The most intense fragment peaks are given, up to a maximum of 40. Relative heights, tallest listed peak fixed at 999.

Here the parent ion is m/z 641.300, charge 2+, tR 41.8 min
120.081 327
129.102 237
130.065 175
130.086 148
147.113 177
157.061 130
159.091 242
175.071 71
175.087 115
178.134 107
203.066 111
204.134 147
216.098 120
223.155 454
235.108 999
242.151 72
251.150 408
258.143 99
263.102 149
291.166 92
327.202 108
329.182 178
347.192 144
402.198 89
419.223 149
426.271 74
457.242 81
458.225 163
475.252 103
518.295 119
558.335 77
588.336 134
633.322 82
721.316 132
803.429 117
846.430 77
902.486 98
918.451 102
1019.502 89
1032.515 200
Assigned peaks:
147.113: y1
204.134: y2
347.192: y3
475.252: y4
588.336: y5
803.429: y7
918.451: y8
1019.502: y9
263.102: b2
129.102: y1-H2O
130.086: y1-NH3
329.182: y3-H2O
457.242: y4-H2O
458.225: y4-NH3
235.108: a2
175.071: internal-DS-CO
203.066: internal-DS
216.098: internal-SQ
242.151: internal-QL
120.081: Imm-F
Best hit: DFTDSQLQE[Methyl]GK
Match probability: 90%
Modified residues: methylation on E9 | Elemental formula: C54H84N14O22 | Intensity explained: 55% | Bond coverage: 8 of 10 | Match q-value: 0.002 | From protein: Transgelin (Tagln, P37804) | Position in protein: 162-172 | Taxon: Mus musculus | Residues the ladder does not order: D1-F2, S5-Q6

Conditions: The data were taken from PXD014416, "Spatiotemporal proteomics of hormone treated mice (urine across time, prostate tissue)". Organism of origin: Mus musculus. Conditions of this sample: material: prostate; treatment: untreated; time: 8 weeks. The protease here was trypsin. Measured on Q Exactive (HCD).